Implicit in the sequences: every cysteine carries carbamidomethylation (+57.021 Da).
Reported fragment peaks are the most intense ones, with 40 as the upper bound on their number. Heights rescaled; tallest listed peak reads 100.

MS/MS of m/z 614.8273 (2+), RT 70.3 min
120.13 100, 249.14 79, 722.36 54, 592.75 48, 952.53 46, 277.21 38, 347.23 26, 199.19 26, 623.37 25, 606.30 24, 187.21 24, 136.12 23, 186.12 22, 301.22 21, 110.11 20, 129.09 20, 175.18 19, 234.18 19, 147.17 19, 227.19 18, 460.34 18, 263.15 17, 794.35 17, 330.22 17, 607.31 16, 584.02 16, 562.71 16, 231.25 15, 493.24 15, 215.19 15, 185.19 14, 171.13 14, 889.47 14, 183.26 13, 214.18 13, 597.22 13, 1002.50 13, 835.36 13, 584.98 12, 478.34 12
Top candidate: FESE(me)VYILSK
How sure: good
Close rivals: n/a
Theoretical neutral mass: 1227.6387 Da | Error: +1.1 ppm | Matched intensity: 40% | Bond coverage: 7 of 9 | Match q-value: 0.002 | Neutral mass: 1227.640 Da
Peaks accounted for:
a2	249.14
y6	722.36
y8	952.53
b2	277.21
y3	347.23
y5	623.37
imm. Y	136.12
y1-H2O	129.09
y2	234.18
y1	147.17
y4	460.34
y3-NH3	330.22

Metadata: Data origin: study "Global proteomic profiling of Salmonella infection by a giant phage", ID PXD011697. Sample organism: Salmonella phage SPN3US. The study asks whether mass spectrometry can characterise the proteome of the giant Salmonella phage SPN3US during liquid infection of Salmonella Typhimurium. Cultures were infected with phage or mock-infected with buffer and sampled at several time points after infection. Whole-cell proteins were separated by SDS-PAGE and each lane was cut into slices for LC-MS/MS. Sample conditions: material: cells; medium: M9CA medium with glucose. Enzyme: trypsin. Spectra from Orbitrap Fusion Lumos. Fragment tolerance: 0.5 m/z.